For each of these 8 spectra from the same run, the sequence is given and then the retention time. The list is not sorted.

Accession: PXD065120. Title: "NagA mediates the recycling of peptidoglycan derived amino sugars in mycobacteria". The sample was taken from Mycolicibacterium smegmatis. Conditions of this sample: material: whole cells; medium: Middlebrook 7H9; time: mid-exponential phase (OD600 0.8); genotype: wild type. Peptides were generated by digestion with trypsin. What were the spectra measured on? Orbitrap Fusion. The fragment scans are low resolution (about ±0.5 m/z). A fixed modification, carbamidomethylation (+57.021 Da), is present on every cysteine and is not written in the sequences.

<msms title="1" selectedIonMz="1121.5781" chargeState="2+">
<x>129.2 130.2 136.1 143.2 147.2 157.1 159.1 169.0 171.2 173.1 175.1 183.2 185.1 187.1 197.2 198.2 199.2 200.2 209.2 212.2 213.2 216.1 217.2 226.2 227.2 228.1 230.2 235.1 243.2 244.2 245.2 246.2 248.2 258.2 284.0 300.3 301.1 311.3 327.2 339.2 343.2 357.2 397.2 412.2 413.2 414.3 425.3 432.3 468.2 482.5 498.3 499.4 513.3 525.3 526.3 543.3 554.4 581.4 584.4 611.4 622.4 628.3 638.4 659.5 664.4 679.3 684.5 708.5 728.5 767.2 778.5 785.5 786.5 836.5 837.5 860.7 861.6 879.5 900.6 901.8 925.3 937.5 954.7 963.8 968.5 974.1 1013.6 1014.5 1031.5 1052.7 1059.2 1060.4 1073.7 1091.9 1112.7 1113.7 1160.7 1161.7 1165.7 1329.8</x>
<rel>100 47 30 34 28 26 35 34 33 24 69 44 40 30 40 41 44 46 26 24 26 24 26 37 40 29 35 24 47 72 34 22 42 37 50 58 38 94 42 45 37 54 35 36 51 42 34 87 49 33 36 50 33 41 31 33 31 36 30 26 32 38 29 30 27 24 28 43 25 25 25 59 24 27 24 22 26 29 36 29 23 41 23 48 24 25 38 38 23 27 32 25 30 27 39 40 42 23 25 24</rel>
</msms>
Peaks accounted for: 147.2 (y1), 248.2 (y2), 432.3 (y4), 708.5 (y6), 836.5 (y7), 937.5 (y8), 1052.7 (y9), 1165.7 (y10), 187.1 (b2), 244.2 (b3), 357.2 (b4), 543.3 (b6), 785.5 (b8), 129.2 (y1-H2O), 169.0 (b2-H2O), 226.2 (b3-H2O), 339.2 (b4-H2O), 468.2 (b5-H2O), 525.3 (b6-H2O), 638.4 (b7-H2O), 159.1 (a2), 216.1 (a3), 1112.7 (p-H2O^2), 136.1 (immonium Y), 786.5 (b8+i)
Likeliest peptide: EGGIEGIEEYLDTKYIALTK, firm
tR = 103.1 min

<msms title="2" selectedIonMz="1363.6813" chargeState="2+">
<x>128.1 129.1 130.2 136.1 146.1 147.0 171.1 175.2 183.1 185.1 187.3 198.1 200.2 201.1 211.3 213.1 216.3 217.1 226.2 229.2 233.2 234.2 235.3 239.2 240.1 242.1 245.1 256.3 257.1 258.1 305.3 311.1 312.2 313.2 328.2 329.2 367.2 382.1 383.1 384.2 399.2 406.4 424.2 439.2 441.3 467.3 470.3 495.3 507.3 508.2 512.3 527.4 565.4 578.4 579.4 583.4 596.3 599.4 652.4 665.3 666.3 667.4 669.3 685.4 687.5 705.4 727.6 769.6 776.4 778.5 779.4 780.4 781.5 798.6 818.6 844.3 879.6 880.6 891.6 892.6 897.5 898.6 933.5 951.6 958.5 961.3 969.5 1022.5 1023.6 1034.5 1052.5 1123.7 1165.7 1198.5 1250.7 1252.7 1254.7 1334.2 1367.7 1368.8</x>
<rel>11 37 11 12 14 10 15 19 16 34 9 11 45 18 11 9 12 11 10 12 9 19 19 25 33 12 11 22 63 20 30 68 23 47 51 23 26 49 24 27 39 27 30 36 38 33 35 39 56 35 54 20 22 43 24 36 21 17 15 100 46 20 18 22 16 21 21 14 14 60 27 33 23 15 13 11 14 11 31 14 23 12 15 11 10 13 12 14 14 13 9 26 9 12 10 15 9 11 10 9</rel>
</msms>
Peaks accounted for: 234.2 (y2), 305.3 (y3), 406.4 (y4), 507.3 (y5), 578.4 (y6), 665.3 (y7), 778.5 (y8), 891.6 (y9), 1022.5 (y10), 1123.7 (y11), 1252.7 (y12), 1367.7 (y13), 185.1 (b2), 313.2 (b3), 441.3 (b4), 512.3 (b5), 583.4 (b6), 727.6 (b8), 897.5 (b10), 129.1 (y1-H2O), 424.2 (b4-NH3), 495.3 (b5-NH3), 565.4 (b6-H2O), 780.4 (b9-H2O), 879.6 (b10-H2O), 951.6 (b11-NH3), 798.6 (b9 or y15^2), 136.1 (immonium Y), 666.3 (y7+i), 779.4 (y8+i), 892.6 (y9+i), 898.6 (b10+i), 1368.8 (y13+i)
Likeliest peptide: LAQQAAGSAVAYLDDETMLLSATTASK, firm
tR = 103.4 min

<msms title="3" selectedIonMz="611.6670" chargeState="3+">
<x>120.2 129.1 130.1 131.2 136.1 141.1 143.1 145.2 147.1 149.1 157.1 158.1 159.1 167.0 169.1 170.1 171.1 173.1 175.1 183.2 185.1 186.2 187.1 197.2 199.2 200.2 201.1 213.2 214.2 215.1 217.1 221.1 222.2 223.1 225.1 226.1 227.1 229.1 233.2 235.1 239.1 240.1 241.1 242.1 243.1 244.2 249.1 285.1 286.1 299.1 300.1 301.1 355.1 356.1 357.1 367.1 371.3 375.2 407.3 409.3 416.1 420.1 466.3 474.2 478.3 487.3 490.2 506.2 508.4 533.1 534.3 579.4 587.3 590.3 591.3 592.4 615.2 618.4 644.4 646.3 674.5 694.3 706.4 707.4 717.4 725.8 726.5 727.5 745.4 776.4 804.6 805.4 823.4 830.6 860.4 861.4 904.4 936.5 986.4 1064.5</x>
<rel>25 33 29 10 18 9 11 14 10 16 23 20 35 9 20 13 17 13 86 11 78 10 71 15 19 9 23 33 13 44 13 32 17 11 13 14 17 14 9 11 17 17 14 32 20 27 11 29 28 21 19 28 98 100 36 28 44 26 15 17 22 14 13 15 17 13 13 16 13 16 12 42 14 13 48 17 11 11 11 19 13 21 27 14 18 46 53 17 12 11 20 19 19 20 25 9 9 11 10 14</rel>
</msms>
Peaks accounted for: 175.1 (y1), 371.3 (y3), 508.4 (y4), 579.4 (y5), 694.3 (y6), 823.4 (y7), 936.5 (y8), 1064.5 (y10), 533.1 (y10^2), 215.1 (b2), 157.1 (y1-H2O), 197.2 (b2-H2O), 187.1 (a2)
Likeliest peptide: TLIQLAEGALEDAHPVR, firm
tR = 92.6 min

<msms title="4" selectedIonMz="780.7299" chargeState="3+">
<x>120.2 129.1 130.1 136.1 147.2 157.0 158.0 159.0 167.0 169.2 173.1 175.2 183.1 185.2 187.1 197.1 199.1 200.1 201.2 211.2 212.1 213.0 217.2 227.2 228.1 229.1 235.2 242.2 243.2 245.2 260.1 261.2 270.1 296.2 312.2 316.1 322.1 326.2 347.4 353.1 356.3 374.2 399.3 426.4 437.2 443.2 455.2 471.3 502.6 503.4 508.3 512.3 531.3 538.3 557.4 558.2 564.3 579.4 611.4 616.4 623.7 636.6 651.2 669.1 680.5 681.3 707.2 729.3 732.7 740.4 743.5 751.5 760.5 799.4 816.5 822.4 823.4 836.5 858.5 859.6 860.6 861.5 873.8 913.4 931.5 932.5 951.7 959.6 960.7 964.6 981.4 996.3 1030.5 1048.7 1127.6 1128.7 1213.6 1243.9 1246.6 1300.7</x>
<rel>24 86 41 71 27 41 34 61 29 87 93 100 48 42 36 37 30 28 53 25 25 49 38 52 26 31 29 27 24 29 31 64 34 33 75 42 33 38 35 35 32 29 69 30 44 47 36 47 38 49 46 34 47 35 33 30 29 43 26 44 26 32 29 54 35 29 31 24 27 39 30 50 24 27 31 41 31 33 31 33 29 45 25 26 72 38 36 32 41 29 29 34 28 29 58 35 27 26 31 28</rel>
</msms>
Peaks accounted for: 147.2 (y1), 261.2 (y3), 374.2 (y4), 503.4 (y5), 616.4 (y6), 729.3 (y7), 816.5 (y8), 931.5 (y9), 1030.5 (y10), 1127.6 (y11), 564.3 (y11^2), 836.5 (y17^2), 959.6 (y19^2), 187.1 (b2), 538.3 (b5), 399.3 (b8^2), 1213.6 (b12), 129.1 (y1-H2O), 799.4 (y8-NH3), 913.4 (y9-H2O), 651.2 (b6-H2O), 981.4 (b10-H2O), 159.0 (a2), 932.5 (y9+i), 1128.7 (y11+i)
Likeliest peptide: SVVHDMAGTTVDPVDSLIELGGK, firm
tR = 90.7 min

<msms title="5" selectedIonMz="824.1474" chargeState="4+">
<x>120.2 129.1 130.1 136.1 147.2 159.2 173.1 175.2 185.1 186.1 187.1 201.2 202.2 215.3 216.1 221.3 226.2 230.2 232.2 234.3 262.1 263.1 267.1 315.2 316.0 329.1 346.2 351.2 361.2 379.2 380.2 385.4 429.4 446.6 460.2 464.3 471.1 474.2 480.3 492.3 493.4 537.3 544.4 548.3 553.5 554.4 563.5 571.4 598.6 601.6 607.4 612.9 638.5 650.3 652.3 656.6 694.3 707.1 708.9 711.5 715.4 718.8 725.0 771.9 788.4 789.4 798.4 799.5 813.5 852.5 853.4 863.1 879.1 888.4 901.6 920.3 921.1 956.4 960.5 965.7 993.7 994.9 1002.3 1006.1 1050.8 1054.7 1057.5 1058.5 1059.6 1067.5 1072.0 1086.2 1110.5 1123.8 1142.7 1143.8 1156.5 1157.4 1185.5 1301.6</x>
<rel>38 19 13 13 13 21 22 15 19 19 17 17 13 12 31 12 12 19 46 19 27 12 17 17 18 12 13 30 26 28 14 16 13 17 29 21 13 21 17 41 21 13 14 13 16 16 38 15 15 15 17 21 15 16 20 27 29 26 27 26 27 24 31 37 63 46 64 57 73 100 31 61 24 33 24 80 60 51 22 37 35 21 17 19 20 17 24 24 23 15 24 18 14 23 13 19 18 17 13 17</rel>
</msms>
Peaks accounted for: 175.2 (y1), 232.2 (y2), 361.2 (y3), 460.2 (y4), 607.4 (y5), 694.3 (y6), 852.5 (y8), 1143.8 (y21^2), 379.2 (b4), 492.3 (b5), 563.5 (b6), 650.3 (b7), 711.5 (b14^2), 813.5 (b16^2), 863.1 (b17^2), 920.3 (b18^2), 993.7 (b19^2), 1050.8 (b20^2), 1086.2 (b21^2), 464.3 (a5), 120.2 (immonium F), 853.4 (y8+i)
Likeliest peptide: LGAHLASGTTVM(+15.99)HEGFVNFNAGTLGTSM(+15.99)VEGR, firm
tR = 63.1 min

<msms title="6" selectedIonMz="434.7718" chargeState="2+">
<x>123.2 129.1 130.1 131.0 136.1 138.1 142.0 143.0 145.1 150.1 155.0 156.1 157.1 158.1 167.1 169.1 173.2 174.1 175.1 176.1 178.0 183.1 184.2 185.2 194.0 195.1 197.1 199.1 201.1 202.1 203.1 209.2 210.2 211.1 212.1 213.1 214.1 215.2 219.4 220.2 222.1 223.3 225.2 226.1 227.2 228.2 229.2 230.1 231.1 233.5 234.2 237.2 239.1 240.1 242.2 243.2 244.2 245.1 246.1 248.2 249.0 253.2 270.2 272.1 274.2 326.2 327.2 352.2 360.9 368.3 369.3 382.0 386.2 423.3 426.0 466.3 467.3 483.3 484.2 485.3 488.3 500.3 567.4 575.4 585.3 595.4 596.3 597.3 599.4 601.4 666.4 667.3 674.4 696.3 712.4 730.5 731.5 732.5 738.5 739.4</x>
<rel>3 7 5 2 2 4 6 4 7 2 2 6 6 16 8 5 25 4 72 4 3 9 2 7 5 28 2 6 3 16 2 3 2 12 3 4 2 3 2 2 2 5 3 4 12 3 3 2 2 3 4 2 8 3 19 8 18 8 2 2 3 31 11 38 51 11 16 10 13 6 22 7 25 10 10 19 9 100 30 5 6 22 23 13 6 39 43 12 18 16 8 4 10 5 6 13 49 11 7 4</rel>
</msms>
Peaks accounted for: 175.1 (y1), 274.2 (y2), 500.3 (y4), 599.4 (y5), 270.2 (b2), 369.3 (b3), 466.3 (b4), 595.4 (b5), 157.1 (y1-H2O), 158.1 (y1-NH3), 386.2 (y3-NH3), 483.3 (y4-NH3), 253.2 (b2-NH3), 352.2 (b3-NH3), 242.2 (a2), 567.4 (a5), 666.4 (a6), 426.0 (p-H2O^2), 484.2 (y4-NH3+i)
Likeliest peptide: IRVPEVR, firm
tR = 28.0 min

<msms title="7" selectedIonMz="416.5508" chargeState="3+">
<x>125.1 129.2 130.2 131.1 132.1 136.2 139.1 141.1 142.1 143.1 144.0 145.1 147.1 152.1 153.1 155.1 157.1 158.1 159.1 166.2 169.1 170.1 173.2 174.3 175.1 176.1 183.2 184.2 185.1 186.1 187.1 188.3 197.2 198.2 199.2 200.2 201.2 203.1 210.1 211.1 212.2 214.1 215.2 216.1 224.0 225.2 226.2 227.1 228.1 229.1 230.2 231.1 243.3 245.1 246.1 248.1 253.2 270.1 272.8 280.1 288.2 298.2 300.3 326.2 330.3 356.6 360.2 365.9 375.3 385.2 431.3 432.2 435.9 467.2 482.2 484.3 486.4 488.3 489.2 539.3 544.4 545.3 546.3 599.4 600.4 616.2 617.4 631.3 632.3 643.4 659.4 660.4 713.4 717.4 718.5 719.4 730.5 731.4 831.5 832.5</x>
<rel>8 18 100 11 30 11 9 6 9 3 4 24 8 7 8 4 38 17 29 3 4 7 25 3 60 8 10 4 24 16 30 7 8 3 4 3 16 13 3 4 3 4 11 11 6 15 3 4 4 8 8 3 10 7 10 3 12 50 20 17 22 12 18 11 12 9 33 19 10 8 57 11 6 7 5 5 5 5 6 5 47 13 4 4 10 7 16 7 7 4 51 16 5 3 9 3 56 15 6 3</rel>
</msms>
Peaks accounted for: 175.1 (y1), 360.2 (y3), 431.3 (y4), 216.1 (y4^2), 544.4 (y5), 272.8 (y5^2), 659.4 (y6), 330.3 (y6^2), 730.5 (y7), 365.9 (y7^2), 831.5 (y8), 157.1 (y1-H2O), 298.2 (b2-H2O), 288.2 (a2), 159.1 (immonium W), 432.2 (y4+i), 545.3 (y5+i), 660.4 (y6+i), 731.4 (y7+i), 832.5 (y8+i)
Likeliest peptide: EWTTADLAGKR, firm
tR = 34.5 min

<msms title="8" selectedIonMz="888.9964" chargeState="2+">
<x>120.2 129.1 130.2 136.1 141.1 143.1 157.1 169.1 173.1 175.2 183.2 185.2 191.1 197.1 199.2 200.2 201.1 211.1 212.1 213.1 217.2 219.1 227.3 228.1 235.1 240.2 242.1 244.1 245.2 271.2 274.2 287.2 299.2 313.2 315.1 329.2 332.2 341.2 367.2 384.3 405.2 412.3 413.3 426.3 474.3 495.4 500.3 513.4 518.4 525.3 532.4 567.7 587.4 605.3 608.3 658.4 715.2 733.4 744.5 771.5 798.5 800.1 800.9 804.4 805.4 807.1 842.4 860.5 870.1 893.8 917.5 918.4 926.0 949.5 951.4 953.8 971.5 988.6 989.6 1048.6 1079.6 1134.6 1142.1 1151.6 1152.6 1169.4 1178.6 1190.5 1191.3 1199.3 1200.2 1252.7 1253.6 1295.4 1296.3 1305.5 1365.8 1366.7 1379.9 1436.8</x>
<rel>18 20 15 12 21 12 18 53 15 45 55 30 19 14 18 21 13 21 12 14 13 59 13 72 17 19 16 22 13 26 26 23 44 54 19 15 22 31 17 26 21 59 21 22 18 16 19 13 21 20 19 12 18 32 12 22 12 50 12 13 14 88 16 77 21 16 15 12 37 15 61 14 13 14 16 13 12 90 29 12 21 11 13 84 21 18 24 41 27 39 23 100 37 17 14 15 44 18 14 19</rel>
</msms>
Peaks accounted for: 175.2 (y1), 405.2 (y3), 518.4 (y4), 605.3 (y5), 733.4 (y6), 804.4 (y7), 917.5 (y8), 988.6 (y9), 1151.6 (y10), 1252.7 (y11), 1365.8 (y12), 1436.8 (y13), 129.1 (b2), 228.1 (b3), 341.2 (b4), 412.3 (b5), 525.3 (b6), 860.5 (b9), 157.1 (y1-H2O), 287.2 (y2-NH3), 500.3 (y4-H2O), 1134.6 (y10-NH3), 608.3 (b7-H2O), 771.5 (b8-H2O), 842.4 (b9-H2O), 200.2 (a3), 313.2 (a4), 384.3 (a5), 136.1 (immonium Y), 413.3 (b5+i), 805.4 (y7+i), 918.4 (y8+i), 989.6 (y9+i), 1152.6 (y10+i), 1253.6 (y11+i), 1366.7 (y12+i)
Likeliest peptide: GAVIALTYALAQSLTER, firm
tR = 106.2 min